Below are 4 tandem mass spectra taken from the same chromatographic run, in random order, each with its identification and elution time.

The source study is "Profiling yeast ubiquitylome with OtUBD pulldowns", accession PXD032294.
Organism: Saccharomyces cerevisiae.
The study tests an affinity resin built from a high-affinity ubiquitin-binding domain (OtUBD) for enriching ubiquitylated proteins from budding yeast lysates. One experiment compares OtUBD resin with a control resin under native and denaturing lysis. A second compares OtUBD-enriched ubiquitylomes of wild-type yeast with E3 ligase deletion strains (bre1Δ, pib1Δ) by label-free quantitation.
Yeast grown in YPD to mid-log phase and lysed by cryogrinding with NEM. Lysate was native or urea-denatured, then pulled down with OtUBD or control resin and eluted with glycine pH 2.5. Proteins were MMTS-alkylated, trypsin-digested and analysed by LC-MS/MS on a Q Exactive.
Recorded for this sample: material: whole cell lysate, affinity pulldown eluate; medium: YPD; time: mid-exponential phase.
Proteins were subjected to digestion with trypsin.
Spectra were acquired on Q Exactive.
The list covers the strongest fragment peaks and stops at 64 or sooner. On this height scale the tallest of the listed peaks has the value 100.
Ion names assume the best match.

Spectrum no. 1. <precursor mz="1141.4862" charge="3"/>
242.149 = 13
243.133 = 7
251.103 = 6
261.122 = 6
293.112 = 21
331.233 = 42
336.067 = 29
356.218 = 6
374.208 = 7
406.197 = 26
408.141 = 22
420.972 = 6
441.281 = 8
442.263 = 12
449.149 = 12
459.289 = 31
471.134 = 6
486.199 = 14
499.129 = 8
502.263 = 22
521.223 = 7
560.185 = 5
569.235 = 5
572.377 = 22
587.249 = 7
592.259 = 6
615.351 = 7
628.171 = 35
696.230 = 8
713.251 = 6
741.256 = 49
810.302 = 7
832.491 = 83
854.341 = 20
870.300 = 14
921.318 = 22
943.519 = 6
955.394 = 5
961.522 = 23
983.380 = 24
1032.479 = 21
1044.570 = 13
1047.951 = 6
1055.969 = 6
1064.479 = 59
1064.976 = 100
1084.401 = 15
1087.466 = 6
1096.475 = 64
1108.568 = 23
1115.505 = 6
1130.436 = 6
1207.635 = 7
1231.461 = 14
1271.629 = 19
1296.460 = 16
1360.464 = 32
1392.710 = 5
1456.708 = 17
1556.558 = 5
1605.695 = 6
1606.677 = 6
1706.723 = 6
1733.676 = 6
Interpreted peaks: 331.233 is y3+, 459.289 is y4+, 572.377 is y5+, 832.491 is y7+, 1108.568 is y9+, 1271.629 is y10+, 1456.708 is y12+, 1605.695 is y13+, 1047.951 is y18++, 1096.475 is y19++, 336.067 is b3+, 499.129 is b4+, 628.171 is b5+, 741.256 is b6+, 854.341 is b7+, 983.380 is b8+, 441.281 is y4-H2O+, 442.263 is y4-NH3+, 943.519 is y8-H2O+, 1044.570 is y9-CH4SO+, 1207.635 is y10-CH4SO+, 1392.710 is y12-CH4SO+, 1064.479 is y19-CH4SO++, 1087.466 is y19-H2O++, 471.134 is a4+, 242.149 is internal LQ, 243.133 is internal EL, 261.122 is internal PY, 293.112 is internal YE, 356.218 is internal ELL, 374.208 is internal PYL, 406.197 is internal YEL, 408.141 is internal DYE, 486.199 is internal PPSGM(+15.99), 502.263 is internal PYLQ, 521.223 is internal DYEL, 587.249 is internal PPSGM(+15.99)T, 615.351 is internal PYLQL, 1064.976 is y19-CH4SO++ isotope
Matches:
#1 C(+45.99)ADYELLEFTPPSGM(+15.99)TC(+45.99)GQYM(+15.99)EPYLQLAK | 0.99
tR = 158.9 min

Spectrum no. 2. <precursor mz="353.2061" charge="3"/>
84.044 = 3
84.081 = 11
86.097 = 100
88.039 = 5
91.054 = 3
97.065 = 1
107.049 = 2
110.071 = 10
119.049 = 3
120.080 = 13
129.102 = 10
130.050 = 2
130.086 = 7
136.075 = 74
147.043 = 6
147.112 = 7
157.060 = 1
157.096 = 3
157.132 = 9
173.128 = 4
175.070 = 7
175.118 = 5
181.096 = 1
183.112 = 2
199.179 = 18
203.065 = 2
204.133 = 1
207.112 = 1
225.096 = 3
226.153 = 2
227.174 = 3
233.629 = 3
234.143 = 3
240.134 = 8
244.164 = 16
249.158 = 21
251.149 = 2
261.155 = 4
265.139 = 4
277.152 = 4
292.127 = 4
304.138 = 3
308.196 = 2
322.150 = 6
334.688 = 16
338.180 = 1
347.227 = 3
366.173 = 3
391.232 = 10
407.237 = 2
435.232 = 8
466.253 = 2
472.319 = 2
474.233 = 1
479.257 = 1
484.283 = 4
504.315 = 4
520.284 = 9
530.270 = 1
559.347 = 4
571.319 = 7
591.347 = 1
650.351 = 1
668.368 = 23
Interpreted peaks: 147.112 is y1+, 234.143 is y2+, 347.227 is y3+, 484.283 is y4+, 571.319 is y5+, 668.368 is y6+, 334.688 is y6++, 391.232 is y7++, 261.155 is y7+++, 277.152 is b2+, 129.102 is y1-H2O+, 130.086 is y1-NH3+, 650.351 is y6-H2O+, 249.158 is a2+, 199.179 is internal LI-CO, 225.096 is internal SH, 227.174 is internal LI, 251.149 is internal HI, 304.138 is internal PSH-H2O, 322.150 is internal PSH, 338.180 is internal SHI, 435.232 is internal IPSH, 84.081 is immonium K-NH3, 86.097 is immonium L/I, 110.071 is immonium H, 136.075 is immonium Y
Matches:
#1 YLIPSHISK | 0.99
tR = 69.8 min

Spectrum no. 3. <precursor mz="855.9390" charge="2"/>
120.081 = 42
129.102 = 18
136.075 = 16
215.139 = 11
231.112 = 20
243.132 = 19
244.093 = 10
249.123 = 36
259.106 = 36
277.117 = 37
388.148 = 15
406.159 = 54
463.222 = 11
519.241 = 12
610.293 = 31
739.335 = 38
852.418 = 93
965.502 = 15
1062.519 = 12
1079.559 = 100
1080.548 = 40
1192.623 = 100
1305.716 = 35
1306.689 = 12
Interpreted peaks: 463.222 is y4+, 610.293 is y5+, 739.335 is y6+, 852.418 is y7+, 965.502 is y8+, 1192.623 is y10+, 1305.716 is y11+, 277.117 is b2+, 406.159 is b3+, 519.241 is b4+, 1062.519 is y9-NH3+, 259.106 is b2-H2O+, 388.148 is b3-H2O+, 249.123 is a2+, 215.139 is internal EI-CO, 243.132 is internal EI, 120.081 is immonium F
Matches:
#1 EFEILNILEFNSSR | 0.99
tR = 164.3 min

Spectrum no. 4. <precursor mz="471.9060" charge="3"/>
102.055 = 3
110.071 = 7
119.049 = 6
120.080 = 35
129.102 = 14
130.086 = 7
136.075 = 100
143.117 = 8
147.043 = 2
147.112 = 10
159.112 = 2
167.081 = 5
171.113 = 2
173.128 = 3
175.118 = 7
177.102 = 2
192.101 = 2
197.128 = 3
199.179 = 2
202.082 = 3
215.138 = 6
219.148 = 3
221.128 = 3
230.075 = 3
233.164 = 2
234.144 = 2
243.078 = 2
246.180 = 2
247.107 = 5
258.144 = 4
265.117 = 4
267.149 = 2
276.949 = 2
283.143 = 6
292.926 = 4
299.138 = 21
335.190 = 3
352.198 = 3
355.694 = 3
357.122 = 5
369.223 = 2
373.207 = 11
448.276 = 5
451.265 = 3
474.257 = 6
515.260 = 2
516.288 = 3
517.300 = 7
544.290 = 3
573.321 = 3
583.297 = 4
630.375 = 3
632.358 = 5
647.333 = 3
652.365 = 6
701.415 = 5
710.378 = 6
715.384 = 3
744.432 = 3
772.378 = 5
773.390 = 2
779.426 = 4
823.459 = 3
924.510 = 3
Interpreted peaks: 147.112 is y1+, 373.207 is y3+, 474.257 is y4+, 573.321 is y5+, 710.378 is y6+, 355.694 is y6++, 823.459 is y7+, 924.510 is y8+, 544.290 is y9++, 129.102 is y1-H2O+, 130.086 is y1-NH3+, 258.144 is y2-H2O+, 299.138 is a2+, 197.128 is internal TL-H2O, 215.138 is internal TL, 247.107 is internal YT-H2O, 265.117 is internal YT, 352.198 is internal TLH, 451.265 is internal TLHV, 515.260 is internal YTLH, 102.055 is immonium E, 110.071 is immonium H, 136.075 is immonium Y
Matches:
#1 YYYTLHVTPEK | 0.99
tR = 81.4 min